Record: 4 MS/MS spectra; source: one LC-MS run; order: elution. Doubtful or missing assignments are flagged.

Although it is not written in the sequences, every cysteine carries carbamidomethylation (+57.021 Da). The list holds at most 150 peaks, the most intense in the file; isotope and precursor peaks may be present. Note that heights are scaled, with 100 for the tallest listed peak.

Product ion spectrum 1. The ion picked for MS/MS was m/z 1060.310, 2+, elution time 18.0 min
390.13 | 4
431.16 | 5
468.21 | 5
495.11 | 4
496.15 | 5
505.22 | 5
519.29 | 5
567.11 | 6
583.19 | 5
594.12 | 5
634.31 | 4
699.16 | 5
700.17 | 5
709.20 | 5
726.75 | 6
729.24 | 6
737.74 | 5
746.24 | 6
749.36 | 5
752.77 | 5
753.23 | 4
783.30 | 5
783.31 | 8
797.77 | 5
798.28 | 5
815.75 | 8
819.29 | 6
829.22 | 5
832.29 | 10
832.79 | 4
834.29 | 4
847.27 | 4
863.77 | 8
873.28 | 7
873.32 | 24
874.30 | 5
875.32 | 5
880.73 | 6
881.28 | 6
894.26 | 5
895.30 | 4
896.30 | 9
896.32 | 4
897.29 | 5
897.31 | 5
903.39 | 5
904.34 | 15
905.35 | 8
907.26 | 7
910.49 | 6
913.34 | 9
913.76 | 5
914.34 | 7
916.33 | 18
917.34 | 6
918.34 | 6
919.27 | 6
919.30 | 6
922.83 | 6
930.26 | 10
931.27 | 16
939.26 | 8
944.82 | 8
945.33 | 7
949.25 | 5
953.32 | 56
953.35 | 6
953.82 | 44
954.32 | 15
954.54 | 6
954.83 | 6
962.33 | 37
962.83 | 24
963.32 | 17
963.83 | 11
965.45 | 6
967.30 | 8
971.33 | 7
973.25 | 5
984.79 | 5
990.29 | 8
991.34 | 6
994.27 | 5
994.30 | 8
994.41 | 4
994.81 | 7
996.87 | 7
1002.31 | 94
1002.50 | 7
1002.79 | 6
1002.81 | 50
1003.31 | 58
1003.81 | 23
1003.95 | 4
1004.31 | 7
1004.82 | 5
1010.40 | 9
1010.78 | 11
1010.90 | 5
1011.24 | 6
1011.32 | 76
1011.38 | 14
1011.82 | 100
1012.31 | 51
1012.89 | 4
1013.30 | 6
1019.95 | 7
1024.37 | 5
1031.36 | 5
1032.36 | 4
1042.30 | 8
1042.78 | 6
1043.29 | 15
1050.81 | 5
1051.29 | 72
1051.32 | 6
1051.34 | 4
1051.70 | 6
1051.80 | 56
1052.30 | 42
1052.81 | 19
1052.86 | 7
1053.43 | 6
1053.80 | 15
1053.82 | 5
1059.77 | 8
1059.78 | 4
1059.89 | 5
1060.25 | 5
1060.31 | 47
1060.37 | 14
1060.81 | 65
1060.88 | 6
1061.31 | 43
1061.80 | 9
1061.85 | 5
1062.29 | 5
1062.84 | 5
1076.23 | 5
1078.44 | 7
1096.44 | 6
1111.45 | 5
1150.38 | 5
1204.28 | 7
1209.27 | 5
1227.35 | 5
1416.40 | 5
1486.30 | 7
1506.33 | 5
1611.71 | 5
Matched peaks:
519.29  y_4
634.31  y_5
699.16  b_6-H3PO4
749.36  y_6
797.77  y_13-H3PO4^2
798.28  y_13-H3PO4^2 13C
881.28  y_14-H3PO4^2
916.33  y_7
917.34  y_7 13C
918.34  y_7 13C2
930.26  y_14^2
1011.32  parent-H3PO4^2
1011.82  parent-H3PO4^2 13C
1012.31  parent-H3PO4^2 13C2
1031.36  y_8
1032.36  y_8 13C
1051.29  parent-H2O^2
1060.31  parent^2
1060.81  parent^2 13C
1061.31  parent^2 13C2
1061.80  parent^2 13C3
1096.44  y_9-H3PO4
1204.28  b_9
1486.30  b_11
Possible sequences:
* EMS(+79.97)S(+79.97)DSEYDS(+79.97)DDDRTK (confidence 0.30)
* EMS(+79.97)SDS(+79.97)EYDS(+79.97)DDDRTK (confidence 0.25)
* EMSS(+79.97)DS(+79.97)EYDS(+79.97)DDDRTK (confidence 0.10)
Same sequence; the site is what is uncertain.

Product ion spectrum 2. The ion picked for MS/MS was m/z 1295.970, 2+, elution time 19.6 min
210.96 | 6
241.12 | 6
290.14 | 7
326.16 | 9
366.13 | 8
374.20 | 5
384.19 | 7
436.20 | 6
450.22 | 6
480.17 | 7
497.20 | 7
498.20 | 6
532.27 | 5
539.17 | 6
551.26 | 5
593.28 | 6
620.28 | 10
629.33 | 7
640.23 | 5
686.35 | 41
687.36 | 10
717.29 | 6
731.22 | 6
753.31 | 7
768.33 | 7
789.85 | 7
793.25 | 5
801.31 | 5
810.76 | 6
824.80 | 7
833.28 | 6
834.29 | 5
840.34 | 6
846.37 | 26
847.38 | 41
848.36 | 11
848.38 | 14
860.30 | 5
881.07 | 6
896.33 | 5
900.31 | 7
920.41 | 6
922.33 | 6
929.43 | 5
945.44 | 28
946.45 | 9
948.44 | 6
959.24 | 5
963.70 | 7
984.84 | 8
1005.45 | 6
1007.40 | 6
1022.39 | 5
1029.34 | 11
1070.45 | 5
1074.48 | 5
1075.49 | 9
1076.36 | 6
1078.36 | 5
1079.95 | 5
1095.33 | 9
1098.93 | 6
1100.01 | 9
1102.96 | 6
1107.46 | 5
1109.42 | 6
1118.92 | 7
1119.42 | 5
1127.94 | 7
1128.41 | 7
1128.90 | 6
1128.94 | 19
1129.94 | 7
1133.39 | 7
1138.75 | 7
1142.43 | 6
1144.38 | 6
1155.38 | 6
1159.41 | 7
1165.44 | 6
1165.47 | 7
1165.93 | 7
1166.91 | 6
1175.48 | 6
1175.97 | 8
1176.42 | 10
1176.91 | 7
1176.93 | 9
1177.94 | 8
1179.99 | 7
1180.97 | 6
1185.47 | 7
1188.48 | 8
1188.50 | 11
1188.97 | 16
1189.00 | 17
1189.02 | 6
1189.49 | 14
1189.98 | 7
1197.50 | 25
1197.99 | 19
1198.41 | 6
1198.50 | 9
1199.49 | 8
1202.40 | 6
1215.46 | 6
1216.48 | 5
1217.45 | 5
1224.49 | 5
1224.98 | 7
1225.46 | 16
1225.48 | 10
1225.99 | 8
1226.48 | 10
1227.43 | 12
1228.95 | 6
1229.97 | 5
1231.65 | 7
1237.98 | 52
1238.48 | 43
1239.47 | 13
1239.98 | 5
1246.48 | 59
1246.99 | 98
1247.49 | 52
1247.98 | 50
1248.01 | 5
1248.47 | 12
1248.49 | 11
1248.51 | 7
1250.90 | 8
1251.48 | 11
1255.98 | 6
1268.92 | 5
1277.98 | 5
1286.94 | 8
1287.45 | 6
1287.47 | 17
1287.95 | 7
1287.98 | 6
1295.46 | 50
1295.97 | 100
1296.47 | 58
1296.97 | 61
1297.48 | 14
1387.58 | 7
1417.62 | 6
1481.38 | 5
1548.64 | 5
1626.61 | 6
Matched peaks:
532.27  y_5
551.26  b_5
620.28  b_6-H3PO4
629.33  y_6
686.35  y_7
833.28  b_7
834.29  b_7 13C
846.37  y_8
847.38  y_8 13C
848.38  y_8 13C2
945.44  y_9
946.45  y_9 13C
1074.48  y_10
1076.36  b_9
1078.36  b_19-NH3^2
1133.39  b_10
1176.42  y_21^2
1176.93  y_21^2 13C
1202.40  b_11-H3PO4
1246.48  parent-H3PO4^2
1246.99  parent-H3PO4^2 13C
1247.49  parent-H3PO4^2 13C2
1247.98  parent-H3PO4^2 13C3
1286.94  parent-NH3^2
1287.45  parent-NH3^2 13C
1287.95  parent-NH3^2 13C2
1295.46  parent^2
1295.97  parent^2 13C
1296.47  parent^2 13C2
1296.97  parent^2 13C3
1626.61  y_15-NH3
Possible sequences:
* HTPNTS(+79.97)DNEGS(+79.97)DTEVCGPNSPSK selected as M+1 (confidence 0.80)
* HTPNTS(+79.97)DNEGSDT(+79.97)EVCGPNSPSK selected as M+1 (confidence 0.10)
Same sequence; the site is what is uncertain.
Protein match: PDZ domain-containing protein 8 (PDZD8, Q8NEN9)

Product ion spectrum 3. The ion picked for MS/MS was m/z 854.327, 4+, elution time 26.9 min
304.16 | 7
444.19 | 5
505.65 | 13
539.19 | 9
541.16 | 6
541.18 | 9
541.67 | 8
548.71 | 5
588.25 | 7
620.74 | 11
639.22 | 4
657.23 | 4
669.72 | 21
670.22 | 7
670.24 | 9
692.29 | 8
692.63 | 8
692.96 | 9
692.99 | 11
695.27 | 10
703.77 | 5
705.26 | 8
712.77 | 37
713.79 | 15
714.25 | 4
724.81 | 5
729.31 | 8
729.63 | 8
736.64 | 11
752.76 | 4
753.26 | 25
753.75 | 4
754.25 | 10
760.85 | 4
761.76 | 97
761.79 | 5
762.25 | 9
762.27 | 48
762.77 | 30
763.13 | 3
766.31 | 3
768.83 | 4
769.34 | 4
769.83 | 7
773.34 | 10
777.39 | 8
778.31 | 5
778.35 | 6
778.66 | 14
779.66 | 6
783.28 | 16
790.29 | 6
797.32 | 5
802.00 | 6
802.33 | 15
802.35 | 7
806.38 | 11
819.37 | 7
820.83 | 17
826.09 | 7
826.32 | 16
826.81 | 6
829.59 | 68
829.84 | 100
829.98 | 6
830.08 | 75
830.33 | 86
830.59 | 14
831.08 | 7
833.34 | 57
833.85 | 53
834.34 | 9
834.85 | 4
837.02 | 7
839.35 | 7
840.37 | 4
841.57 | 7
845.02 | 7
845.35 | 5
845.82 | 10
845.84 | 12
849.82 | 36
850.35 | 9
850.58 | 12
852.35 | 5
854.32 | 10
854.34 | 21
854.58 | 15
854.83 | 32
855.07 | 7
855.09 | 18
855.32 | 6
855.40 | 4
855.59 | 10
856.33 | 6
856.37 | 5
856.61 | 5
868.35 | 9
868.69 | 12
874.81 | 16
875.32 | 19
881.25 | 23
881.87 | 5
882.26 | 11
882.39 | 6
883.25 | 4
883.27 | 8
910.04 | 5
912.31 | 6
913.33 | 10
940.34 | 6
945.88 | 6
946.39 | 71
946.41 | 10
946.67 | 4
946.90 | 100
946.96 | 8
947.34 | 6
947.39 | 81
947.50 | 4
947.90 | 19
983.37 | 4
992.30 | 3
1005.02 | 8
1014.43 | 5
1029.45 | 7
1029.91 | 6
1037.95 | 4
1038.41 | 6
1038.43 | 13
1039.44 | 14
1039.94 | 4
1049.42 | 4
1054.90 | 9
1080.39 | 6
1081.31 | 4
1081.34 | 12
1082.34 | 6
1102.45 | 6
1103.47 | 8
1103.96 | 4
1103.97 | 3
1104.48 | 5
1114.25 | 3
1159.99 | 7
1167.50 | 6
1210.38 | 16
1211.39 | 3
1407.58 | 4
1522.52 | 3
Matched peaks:
304.16  y_2
505.65  y_7^2
541.18  y_8^2
588.25  b_16^3
620.74  y_10-H3PO4^2
639.22  y_4-H2O
657.23  y_4
669.72  y_10^2
670.22  y_10^2 13C
712.77  y_12-H3PO4^2
714.25  y_5
724.81  b_13-NH3^2
752.76  y_12-H2O^2
753.26  y_12-NH3^2
761.76  y_12^2
762.27  y_12^2 13C
762.77  y_12^2 13C2
768.83  b_14^2
778.31  b_21^3
783.28  y_6-H3PO4
802.00  b_22^3
829.59  parent-H3PO4^4
829.84  parent-H3PO4^4 13C
830.08  parent-H3PO4^4 13C2
830.33  parent-H3PO4^4 13C3
833.34  b_15^2
845.02  b_23^3
845.35  b_23^3 13C
849.82  parent-NH3^4
874.81  y_14^2
881.25  y_6
881.87  b_16^2
912.31  y_7-H3PO4
946.39  b_17^2
946.90  b_17^2 13C
947.39  b_17^2 13C2
947.90  b_17^2 13C3
983.37  y_8-H3PO4
992.30  y_7-H2O
1029.45  b_19-H2O^2
1029.91  b_19-NH3^2
1038.43  b_19^2
1054.90  y_18-H3PO4^2
1080.39  b_28^3
1081.34  y_8
1082.34  y_8 13C
1102.45  b_20^2
1103.47  b_10-NH3
1104.48  b_10-NH3 13C
1210.38  y_9
1211.39  y_9 13C
1522.52  y_12
Possible sequences:
* RCPAPGDTQHSEEAEPEPSQEAES(+79.97)GS(+79.97)WER selected as M+1 (confidence 0.90)
Calculated mass: 3412.2977 Da; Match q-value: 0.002; Protein match: Mucin-5AC (MUC5AC, P98088)

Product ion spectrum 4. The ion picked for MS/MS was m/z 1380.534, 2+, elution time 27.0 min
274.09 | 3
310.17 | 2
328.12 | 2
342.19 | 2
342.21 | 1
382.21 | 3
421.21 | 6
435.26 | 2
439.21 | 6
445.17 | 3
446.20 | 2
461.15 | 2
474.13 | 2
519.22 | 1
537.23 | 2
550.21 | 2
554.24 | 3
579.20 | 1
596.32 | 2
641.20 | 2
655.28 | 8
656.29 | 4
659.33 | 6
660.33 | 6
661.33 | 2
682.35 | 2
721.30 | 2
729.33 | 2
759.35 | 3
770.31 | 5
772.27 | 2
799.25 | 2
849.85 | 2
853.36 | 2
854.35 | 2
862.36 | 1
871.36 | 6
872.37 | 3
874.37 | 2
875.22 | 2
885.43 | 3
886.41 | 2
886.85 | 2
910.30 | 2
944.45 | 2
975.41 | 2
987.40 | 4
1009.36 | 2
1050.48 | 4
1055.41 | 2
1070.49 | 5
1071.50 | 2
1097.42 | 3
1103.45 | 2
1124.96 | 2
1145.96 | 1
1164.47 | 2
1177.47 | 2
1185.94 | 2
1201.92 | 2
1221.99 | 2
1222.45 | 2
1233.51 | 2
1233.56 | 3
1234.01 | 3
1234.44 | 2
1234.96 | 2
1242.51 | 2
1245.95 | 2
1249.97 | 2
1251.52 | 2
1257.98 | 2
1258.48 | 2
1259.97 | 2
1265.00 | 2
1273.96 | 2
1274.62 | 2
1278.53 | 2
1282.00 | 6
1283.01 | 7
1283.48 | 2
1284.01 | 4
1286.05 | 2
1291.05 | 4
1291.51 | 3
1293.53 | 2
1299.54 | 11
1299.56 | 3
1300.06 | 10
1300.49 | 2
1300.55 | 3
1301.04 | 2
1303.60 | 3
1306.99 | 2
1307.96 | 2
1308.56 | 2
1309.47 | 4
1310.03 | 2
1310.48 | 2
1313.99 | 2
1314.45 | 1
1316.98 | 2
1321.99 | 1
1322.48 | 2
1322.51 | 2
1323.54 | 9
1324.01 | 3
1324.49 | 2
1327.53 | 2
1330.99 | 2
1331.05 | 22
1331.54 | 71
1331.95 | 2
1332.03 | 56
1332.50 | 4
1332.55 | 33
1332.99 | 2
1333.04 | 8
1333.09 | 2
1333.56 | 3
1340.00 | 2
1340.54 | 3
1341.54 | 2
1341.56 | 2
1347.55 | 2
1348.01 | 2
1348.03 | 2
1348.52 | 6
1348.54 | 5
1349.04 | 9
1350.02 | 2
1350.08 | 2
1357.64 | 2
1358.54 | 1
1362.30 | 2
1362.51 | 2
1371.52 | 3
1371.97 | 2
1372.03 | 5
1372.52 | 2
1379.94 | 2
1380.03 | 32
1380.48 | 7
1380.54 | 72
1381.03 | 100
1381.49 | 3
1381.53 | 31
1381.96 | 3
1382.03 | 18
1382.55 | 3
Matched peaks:
310.17  y_2
342.19  int(AGGR)
421.21  y_3-H2O
439.21  y_3
446.20  b_5
461.15  int(DEDT)
554.24  y_4
655.28  y_5
656.29  y_5 13C
659.33  b_7
660.33  b_7 13C
661.33  b_7 13C2
770.31  y_6
853.36  y_7-H2O
854.35  y_7-H2O 13C
871.36  y_7
885.43  b_9
1070.49  b_11
1071.50  b_11 13C
1097.42  y_9-H2O
1185.94  y_20^2
1233.56  b_12
1257.98  b_23-H3PO4^2
1258.48  b_23-H3PO4^2 13C
1306.99  b_23^2
1331.05  parent-H3PO4^2
1348.03  parent-CH4SO^2
1348.54  parent-CH4SO^2 13C
1349.04  parent-CH4SO^2 13C2
1371.52  parent-NH3^2
1372.03  parent-NH3^2 13C
1372.52  parent-NH3^2 13C2
1380.03  parent^2
1380.54  parent^2 13C
1381.03  parent^2 13C2
1381.53  parent^2 13C3
Possible sequences:
* GLM(+15.99)AGGRPEGQYS(+79.97)EDEDTDTDEYK selected as M+1 (confidence 0.95)
* GLM(+15.99)AGGRPEGQYSEDEDT(+79.97)DTDEYK selected as M+1 (confidence 0.05)
Same sequence; the site is what is uncertain.
Calculated mass: 2758.0589 Da; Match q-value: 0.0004; Protein match: Chaperone Ric-8A (RIC8A, Q9NPQ8)

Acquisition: Sample from Homo sapiens. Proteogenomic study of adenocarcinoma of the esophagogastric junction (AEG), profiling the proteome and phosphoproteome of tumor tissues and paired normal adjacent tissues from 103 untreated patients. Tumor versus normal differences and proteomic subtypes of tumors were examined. The peptides result from digestion with trypsin. MS used: autoflex.